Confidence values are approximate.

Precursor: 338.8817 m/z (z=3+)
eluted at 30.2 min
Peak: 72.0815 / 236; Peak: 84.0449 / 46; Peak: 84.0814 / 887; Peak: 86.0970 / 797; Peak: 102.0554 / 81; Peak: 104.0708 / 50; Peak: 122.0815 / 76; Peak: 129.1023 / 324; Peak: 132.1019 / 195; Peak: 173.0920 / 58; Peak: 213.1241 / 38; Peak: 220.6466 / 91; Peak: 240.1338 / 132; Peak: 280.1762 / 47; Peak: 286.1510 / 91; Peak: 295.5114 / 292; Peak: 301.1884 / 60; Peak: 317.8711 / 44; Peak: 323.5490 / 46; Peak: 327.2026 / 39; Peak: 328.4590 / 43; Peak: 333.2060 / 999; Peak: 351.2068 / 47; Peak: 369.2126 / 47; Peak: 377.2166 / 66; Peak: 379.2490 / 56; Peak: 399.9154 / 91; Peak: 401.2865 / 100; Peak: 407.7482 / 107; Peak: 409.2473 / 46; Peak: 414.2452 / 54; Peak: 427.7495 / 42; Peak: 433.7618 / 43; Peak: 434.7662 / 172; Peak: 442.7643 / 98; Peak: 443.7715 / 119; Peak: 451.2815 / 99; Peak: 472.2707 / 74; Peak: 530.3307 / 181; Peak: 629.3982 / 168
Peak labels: {"imm(V)": 72.0815, "imm(E-H2O)": 84.0449, "imm(K-NH3)": 84.0814, "imm(L/I)": 86.0970, "imm(E)": 102.0554, "y_1": 132.1019, "b_2-H2O": 240.1338, "int(ER)": 286.1510, "precursor-NH3(3+)": 333.2060, "b_3-NH3": 369.2126, "b_6-NH3(2+)": 377.2166, "y_6(2+)": 379.2490, "y_3": 401.2865, "b_7-NH3(2+)": 433.7618, "y_7-H2O(2+)": 434.7662, "y_7(2+)": 443.7715, "y_4": 530.3307, "y_5": 629.3982}
Suggested sequence: KEKVERIL [0.99]
Modified residues: none
Formula: C45H83N13O13
Theoretical neutral mass: 1013.6233 Da
Explained intensity: 70%
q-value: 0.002
From protein: T-complex protein 1 subunit beta (CCT2, P78371)
Protein positions: 276-283
Precursor neutral mass: 1013.623 Da
Residues whose order the peaks leave open: R6-I7

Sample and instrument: Taxon: Homo sapiens. Recorded for this sample: strain: HMy2.C1R transfected with HLA-B*40:02; material: B lymphoblastoid cells; extract: HLA class I-bound peptides (W6/32 immunoaffinity, acid elution). These peptides were analyzed without prior protease digestion. Data were collected with HCD fragmentation on Q Exactive.